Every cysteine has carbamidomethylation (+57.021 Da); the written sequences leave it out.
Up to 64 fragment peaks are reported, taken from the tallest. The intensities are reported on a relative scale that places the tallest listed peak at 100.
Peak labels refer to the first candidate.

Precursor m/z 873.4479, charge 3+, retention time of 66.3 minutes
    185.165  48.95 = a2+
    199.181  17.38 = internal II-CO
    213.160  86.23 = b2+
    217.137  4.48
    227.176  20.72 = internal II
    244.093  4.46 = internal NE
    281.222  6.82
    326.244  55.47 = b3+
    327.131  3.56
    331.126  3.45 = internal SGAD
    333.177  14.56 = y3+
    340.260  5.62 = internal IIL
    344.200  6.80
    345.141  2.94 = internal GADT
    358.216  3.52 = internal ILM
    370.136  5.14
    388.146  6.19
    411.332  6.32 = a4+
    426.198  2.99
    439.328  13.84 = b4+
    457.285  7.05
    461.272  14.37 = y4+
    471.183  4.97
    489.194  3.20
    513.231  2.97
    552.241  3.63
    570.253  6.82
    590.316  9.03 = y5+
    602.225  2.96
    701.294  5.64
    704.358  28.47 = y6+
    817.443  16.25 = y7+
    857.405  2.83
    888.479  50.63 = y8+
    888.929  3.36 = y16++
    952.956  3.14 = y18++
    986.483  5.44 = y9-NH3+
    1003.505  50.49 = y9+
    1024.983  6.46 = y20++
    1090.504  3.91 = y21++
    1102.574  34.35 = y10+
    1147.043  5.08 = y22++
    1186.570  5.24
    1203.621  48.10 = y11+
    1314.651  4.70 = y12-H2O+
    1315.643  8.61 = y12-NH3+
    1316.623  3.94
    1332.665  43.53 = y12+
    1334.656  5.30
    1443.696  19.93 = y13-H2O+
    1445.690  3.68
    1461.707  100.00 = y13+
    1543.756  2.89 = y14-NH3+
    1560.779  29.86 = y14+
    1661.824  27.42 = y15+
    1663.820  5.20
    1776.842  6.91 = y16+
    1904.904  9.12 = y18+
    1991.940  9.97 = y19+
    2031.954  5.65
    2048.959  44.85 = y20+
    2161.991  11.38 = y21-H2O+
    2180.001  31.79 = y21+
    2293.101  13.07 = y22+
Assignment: VIILMGSGADTVEETVDALNEKGEK (prob. 99%)
Monoisotopic mass: 2617.3157 Da
Bonds covered: 20 of 24
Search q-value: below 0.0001
Measured neutral mass: 2617.322 Da
Order taken from the database: V1-I2, G8-A9, G23-K25

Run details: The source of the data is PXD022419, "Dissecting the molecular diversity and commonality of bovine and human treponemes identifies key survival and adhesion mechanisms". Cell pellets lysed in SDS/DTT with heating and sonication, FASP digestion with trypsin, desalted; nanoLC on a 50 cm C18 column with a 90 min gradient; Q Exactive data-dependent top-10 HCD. Conditions of this sample: organism: Treponema phagedenis; material: cell pellet. Proteins were digested with trypsin. Source instrument: Q Exactive.